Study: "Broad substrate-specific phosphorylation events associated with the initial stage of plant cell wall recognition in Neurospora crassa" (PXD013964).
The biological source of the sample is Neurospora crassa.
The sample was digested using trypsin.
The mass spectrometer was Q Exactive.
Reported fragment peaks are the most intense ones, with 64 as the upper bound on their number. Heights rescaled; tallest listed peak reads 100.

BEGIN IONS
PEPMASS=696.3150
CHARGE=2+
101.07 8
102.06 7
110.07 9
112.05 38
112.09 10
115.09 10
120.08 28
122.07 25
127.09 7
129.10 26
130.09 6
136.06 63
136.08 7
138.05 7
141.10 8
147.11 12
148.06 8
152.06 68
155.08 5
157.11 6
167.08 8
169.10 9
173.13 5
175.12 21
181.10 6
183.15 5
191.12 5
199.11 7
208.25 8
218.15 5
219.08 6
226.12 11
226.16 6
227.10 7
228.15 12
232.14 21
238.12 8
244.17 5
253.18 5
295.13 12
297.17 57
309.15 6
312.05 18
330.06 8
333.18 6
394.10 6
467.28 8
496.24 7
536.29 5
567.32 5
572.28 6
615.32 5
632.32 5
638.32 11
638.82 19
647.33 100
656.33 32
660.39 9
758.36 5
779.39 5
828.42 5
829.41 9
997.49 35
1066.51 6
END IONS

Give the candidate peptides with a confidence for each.
RAS[Phospho]PAAWGPGEGR
Estimated probability: 99%

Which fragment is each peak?
175.12 y1; 232.14 y2; 572.28 y6; 758.36 y7; 829.41 y8; 997.49 y10; 228.15 b2; 157.11 y1-H2O; 1066.51 y11-H3PO4; 297.17 b3-H3PO4; 536.29 b6-H3PO4; 779.39 b8-H3PO4; 647.33 precursor-H3PO4++; 102.06 imm. E; 112.09 imm. R-NH3

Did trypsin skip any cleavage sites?
It contains 1, located after R1.

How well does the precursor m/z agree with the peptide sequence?
The deviation from the calculated m/z of 696.3144 is +0.8 ppm.